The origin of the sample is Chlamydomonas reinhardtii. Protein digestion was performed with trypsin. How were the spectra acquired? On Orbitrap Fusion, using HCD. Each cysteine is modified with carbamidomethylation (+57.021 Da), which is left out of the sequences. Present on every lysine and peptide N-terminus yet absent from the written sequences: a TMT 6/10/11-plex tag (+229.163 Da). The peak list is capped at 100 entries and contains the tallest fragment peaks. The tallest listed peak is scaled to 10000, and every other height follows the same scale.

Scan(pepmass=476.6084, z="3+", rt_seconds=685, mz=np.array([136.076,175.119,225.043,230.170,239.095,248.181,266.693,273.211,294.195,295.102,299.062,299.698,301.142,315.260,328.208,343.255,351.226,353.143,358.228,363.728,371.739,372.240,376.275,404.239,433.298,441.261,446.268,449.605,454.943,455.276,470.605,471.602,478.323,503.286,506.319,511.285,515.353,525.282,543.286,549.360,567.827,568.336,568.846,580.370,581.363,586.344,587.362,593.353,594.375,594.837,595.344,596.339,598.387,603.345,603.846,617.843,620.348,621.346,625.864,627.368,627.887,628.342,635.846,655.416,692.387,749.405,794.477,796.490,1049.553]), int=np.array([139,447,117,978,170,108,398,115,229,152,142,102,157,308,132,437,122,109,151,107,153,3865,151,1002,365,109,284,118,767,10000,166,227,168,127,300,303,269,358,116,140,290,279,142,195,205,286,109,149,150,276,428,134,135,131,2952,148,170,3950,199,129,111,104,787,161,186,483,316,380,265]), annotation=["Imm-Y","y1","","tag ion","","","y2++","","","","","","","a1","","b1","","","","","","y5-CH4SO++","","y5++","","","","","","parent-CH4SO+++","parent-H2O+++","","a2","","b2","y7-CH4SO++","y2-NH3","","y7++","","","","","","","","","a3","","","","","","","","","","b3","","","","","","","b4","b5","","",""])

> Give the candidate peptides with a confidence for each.
IYDAGM(+15.99)KR (near certain, 99%)

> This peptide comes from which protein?
Uncharacterized protein (CHLRE_09g388200v5, A8IZK3), residues 33 to 40.

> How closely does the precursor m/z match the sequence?
The error is +1.8 ppm relative to the theoretical m/z of 476.6075.

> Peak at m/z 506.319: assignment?
m/z 506.319 is assigned as b2, that is, the first 2 residues (IY), charge 1+.